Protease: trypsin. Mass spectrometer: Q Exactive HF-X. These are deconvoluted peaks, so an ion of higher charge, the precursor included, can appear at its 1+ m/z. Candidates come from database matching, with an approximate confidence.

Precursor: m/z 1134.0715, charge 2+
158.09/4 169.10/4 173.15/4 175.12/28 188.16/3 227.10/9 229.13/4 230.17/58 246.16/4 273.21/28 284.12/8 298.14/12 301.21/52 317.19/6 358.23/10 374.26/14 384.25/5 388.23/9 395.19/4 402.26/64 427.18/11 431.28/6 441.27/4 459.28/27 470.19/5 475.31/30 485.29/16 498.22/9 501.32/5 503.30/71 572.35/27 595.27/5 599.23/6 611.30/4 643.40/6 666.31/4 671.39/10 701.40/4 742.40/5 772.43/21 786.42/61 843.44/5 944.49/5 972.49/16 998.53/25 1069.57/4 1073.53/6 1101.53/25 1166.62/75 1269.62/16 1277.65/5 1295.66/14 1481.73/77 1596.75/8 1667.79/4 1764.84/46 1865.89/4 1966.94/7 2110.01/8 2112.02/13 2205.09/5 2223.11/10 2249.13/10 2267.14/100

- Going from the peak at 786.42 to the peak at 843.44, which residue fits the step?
  Here the gap is 57.02, a match for glycine (G) with its residue mass of 57.02.

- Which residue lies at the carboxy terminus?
  Arginine (R)

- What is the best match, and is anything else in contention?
  (+229.16)-ATTPADGEEPAPEAEALAAAR 99%

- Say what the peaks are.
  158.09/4 [y1-NH3] 169.10/4 [internal PA] 173.15/4 [?] 175.12/28 [y1] 188.16/3 [?] 227.10/9 [internal EP] 229.13/4 [y2-NH3] 230.17/58 [tag ion] 246.16/4 [y2] 273.21/28 [a1] 284.12/8 [internal PAD] 298.14/12 [internal EPA] 301.21/52 [b1] 317.19/6 [y3] 358.23/10 [?] 374.26/14 [a2] 384.25/5 [b2-H2O] 388.23/9 [y4] 395.19/4 [internal EPAP] 402.26/64 [b2] 427.18/11 [internal EEPA] 431.28/6 [?] 441.27/4 [?] 459.28/27 [?] 470.19/5 [internal PADGE] 475.31/30 [a3] 485.29/16 [b3-H2O] 498.22/9 [internal PEAEA] 501.32/5 [y5] 503.30/71 [b3] 572.35/27 [y6] 595.27/5 [internal PAPEAE] 599.23/6 [internal PADGEE] 611.30/4 [internal PEAEAL] 643.40/6 [a5] 666.31/4 [?] 671.39/10 [b5] 701.40/4 [y7] 742.40/5 [?] 772.43/21 [y8] 786.42/61 [b6] 843.44/5 [b7] 944.49/5 [a8] 972.49/16 [b8] 998.53/25 [y10] 1069.57/4 [y11] 1073.53/6 [a9] 1101.53/25 [b9] 1166.62/75 [y12] 1269.62/16 [b11] 1277.65/5 [y13-H2O] 1295.66/14 [y13] 1481.73/77 [y15] 1596.75/8 [y16] 1667.79/4 [y17] 1764.84/46 [y18] 1865.89/4 [y19] 1966.94/7 [y20] 2110.01/8 [?] 2112.02/13 [?] 2205.09/5 [?] 2223.11/10 [?] 2249.13/10 [?] 2267.14/100 [parent]

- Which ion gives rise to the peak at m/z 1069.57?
  m/z 1069.57 corresponds to y11, i.e. the last 11 residues (APEAEALAAAR), charge 1+.